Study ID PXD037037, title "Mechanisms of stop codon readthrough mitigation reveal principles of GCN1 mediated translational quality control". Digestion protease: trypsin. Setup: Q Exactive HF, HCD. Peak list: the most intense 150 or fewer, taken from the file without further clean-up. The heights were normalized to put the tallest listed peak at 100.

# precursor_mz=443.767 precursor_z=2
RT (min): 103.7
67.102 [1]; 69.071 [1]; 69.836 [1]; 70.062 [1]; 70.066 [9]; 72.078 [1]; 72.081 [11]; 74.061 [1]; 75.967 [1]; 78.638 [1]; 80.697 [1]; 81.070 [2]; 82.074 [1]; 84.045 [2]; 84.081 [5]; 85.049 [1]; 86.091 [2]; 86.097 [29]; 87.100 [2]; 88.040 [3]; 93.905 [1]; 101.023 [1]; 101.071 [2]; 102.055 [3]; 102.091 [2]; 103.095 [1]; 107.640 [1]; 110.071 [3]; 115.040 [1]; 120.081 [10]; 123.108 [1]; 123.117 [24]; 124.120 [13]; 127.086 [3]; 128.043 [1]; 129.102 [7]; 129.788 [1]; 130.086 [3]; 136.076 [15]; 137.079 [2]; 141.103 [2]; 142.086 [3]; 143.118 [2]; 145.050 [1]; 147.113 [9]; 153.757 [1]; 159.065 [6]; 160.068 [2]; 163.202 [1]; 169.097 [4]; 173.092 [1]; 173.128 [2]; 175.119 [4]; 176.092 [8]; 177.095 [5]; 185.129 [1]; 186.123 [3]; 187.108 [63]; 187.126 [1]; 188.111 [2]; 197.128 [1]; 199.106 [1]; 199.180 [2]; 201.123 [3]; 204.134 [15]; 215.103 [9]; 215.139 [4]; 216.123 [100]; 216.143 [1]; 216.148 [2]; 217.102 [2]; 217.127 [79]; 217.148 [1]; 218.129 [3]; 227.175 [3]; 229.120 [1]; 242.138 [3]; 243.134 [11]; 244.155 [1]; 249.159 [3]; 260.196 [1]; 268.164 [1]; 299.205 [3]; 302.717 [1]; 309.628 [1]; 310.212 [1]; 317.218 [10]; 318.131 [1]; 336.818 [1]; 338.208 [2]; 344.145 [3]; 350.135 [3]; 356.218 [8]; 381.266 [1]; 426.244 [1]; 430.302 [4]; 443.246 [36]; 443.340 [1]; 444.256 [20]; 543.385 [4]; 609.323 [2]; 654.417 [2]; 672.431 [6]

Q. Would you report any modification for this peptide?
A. None to report.

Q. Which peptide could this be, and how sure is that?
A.
- DVELLIGK (99%)

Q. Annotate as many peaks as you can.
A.
- 187.108: a2
- 86.097: imm. L/I
- 204.134: y2
- 72.081: imm. V
- 317.218: y3
- 215.103: b2
- 147.113: y1
- 356.218: int. ELL
- 129.102: y1-18
- 672.431: y6
- 84.081: imm. K-17
- 430.302: y4
- 543.385: y5
- 344.145: b3
- 102.055: imm. E
- 130.086: y1-17
- 88.040: a1
- 186.123: y2-18
- 188.111: a2 13C
- 654.417: y6-18
- 84.045: imm. E-18
- 87.100: imm. L/I 13C
- 338.208: int. ELL-18

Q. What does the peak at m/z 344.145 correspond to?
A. Peak at m/z 344.145, assigned b3: the first 3 residues (DVE), charge 1+.